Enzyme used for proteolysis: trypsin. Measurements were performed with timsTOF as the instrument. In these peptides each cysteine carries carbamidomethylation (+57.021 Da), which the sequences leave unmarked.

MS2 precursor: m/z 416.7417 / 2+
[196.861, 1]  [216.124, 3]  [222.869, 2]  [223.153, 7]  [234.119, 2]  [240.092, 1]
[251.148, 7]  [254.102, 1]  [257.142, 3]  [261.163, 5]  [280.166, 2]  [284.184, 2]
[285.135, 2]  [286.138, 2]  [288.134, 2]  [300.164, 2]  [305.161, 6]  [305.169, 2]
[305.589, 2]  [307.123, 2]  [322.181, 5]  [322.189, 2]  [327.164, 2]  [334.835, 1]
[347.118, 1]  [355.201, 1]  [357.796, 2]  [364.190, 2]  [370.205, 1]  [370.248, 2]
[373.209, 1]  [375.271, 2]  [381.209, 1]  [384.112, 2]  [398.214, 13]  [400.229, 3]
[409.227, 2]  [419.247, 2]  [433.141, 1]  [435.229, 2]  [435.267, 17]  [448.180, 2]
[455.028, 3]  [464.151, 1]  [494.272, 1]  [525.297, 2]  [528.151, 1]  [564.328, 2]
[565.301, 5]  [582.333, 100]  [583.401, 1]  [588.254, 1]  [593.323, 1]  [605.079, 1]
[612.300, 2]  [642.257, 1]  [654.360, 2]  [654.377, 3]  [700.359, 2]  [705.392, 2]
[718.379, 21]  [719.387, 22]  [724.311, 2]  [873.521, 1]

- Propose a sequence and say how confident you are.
  LHAPPAAR, 90%

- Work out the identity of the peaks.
  223.153: a2+
251.148: b2+
300.164: y3-NH3+
322.189: b3+
419.247: b4+
494.272: y5-NH3+
565.301: y6-NH3+
582.333: y6+
719.387: y7+